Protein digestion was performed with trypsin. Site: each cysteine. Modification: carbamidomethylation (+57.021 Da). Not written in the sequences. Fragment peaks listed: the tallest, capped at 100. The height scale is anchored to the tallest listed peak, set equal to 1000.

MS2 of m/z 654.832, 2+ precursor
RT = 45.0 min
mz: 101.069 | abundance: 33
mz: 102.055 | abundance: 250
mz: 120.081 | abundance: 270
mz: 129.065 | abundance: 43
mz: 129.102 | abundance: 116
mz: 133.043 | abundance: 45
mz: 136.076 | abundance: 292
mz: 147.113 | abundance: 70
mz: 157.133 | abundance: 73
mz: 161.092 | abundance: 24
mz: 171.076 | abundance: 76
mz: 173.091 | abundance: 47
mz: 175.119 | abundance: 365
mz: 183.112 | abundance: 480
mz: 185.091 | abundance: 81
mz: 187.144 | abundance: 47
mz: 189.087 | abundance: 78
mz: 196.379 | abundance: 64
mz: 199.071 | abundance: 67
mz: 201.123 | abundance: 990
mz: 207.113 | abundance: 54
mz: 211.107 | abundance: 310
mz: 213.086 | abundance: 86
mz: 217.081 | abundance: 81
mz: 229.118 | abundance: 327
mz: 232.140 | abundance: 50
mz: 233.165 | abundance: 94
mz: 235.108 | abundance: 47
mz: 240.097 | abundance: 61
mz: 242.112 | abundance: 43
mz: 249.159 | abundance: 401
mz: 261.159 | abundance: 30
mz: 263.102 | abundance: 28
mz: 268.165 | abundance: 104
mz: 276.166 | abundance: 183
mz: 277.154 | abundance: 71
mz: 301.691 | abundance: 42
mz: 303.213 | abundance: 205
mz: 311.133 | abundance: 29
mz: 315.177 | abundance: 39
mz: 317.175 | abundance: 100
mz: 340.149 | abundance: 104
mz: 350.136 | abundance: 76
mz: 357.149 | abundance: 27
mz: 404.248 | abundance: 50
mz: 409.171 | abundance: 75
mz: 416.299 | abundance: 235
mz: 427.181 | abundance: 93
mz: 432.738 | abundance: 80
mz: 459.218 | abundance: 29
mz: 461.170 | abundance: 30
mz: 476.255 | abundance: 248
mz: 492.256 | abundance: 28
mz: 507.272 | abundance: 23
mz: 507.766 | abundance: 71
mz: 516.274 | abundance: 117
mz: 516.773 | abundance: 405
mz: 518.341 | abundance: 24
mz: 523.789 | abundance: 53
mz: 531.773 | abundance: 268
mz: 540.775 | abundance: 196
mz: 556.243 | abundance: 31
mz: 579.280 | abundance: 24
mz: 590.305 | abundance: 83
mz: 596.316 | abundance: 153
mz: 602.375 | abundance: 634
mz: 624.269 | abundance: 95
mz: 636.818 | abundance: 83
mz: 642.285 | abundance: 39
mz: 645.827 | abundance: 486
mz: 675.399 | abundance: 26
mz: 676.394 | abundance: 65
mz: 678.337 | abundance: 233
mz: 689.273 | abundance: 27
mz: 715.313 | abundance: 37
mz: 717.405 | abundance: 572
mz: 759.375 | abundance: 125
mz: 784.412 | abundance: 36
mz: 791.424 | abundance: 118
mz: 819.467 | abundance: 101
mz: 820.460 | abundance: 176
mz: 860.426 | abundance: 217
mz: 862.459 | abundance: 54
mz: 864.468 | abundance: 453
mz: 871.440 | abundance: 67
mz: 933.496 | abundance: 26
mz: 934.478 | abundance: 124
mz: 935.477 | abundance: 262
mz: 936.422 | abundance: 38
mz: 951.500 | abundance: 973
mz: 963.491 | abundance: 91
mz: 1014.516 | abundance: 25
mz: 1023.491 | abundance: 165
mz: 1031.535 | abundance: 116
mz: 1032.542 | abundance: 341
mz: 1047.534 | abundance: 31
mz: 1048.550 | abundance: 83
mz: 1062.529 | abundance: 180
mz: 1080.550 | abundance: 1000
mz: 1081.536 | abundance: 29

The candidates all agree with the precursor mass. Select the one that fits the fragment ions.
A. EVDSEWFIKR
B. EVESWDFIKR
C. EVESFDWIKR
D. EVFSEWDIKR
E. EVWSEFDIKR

C - EVESFDWIKR. Per candidate, the matched b and y ions number 7 for A, 11 for B, 13 for C, 9 for D and 7 for E.

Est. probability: 0.99
Fragment matches:
1080.550,y(8)+
201.123,a(2)+
951.500,y(7)+
602.375,y(4)+
717.405,y(5)+
645.827,parent-H2O++
864.468,y(6)+
175.119,y(1)+
229.118,b(2)+
211.107,b(2)-H2O+
120.081,imm. F
531.773,y(8)-H2O++
102.055,a(1)+
476.255,y(7)++
416.299,y(3)+
303.213,y(2)+
540.775,y(8)++
1062.529,y(8)-H2O+
934.478,y(7)-NH3+
340.149,b(3)-H2O+
427.181,b(4)-H2O+
590.305,y(9)++
217.081,internal-ES
432.738,y(6)++
189.087,internal-ES-CO
350.136,internal-SFD
199.071,internal-ES-H2O
207.113,internal-SF-CO
235.108,internal-SF
263.102,internal-FD
689.273,b(6)-H2O+
933.496,y(7)-H2O+